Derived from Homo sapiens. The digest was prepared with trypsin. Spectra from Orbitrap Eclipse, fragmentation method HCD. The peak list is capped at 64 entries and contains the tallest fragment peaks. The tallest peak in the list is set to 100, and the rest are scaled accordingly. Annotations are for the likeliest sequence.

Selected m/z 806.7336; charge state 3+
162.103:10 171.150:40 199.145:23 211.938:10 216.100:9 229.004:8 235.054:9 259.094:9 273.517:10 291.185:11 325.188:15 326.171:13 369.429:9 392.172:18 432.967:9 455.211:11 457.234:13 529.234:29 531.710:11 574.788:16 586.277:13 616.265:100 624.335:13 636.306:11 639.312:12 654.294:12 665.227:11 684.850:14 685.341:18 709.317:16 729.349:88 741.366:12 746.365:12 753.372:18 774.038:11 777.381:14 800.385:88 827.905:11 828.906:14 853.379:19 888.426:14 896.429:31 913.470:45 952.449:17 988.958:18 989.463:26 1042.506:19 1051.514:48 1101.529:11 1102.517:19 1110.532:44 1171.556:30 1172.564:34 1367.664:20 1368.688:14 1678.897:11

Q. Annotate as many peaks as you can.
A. y3 +C(+57.02)GR 392.172; y4 +H 529.234; y5 +S 616.265; y6 +L 729.349; y7 +A 800.385; y8 +L 913.470; y8^2 457.234; y9 +E 1042.506; y10 +E 1171.556; y10^2 586.277; y12 +PV 1367.664; y14^2 +GE 777.381; y15^2 +T 827.905; y16^2 +H 896.429; y18^2 +GQ 988.958; y21^2 +GSV 1110.532; b2 +VV 199.145; b11 1051.514; b12^2 +P 574.788; b13^2 +V 624.335; b15^2 +EE 753.372; y21-H2O^2 1101.529; b4-H2O 325.188; a2 171.150; int(EE) 259.094; int(EPV) 326.171; int(EPVE) 455.211; y18^2 M+1 989.463; y10 M+1 1172.564

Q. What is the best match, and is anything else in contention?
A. VVGSVGQHTGEPVEELALSHC(+57.02)GR (prob. 99%)